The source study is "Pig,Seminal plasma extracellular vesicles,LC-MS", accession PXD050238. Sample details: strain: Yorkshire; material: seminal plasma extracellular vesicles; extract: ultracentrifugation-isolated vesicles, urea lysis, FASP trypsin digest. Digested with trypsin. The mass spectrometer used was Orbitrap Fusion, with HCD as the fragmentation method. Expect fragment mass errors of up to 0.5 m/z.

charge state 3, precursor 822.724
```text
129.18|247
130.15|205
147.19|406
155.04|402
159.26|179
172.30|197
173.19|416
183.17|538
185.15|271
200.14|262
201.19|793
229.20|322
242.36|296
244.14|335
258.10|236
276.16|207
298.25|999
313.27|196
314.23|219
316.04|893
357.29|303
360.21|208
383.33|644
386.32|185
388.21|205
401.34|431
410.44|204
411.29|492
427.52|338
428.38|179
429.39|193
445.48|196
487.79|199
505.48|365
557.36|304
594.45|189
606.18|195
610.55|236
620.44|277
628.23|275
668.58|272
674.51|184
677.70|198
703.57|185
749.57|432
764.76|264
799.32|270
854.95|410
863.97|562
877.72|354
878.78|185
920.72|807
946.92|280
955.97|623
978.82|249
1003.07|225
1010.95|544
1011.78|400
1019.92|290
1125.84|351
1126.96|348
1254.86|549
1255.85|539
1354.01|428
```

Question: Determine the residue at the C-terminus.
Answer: It is lysine (K).

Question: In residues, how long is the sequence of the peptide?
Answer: A total of 21 residues.

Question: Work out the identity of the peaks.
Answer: 147.19 [y1], 276.16 [y2], 505.48 [y4], 620.44 [y5], 749.57 [y6], 877.72 [y7], 978.82 [y8], 1125.84 [y9], 1254.86 [y10], 628.23 [y10++], 1354.01 [y11], 677.70 [y11++], 799.32 [y13++], 1019.92 [y17++], 201.19 [b2], 429.39 [b4], 129.18 [y1-H2O], 386.32 [y3-H2O], 668.58 [y11-H2O++], 610.55 [b6-H2O], 173.19 [a2], 557.36 [b5 or b10++], 878.78 [y7 isotope], 1255.85 [y10 isotope]

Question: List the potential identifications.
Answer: EADIQALENEVEFTKEDTQEK
Conf.: 0.99

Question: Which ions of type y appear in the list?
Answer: y1, y2, y4, y5, y6, y7, y8, y9, y10, y11, y13 and y17.

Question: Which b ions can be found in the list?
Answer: b2 and b4.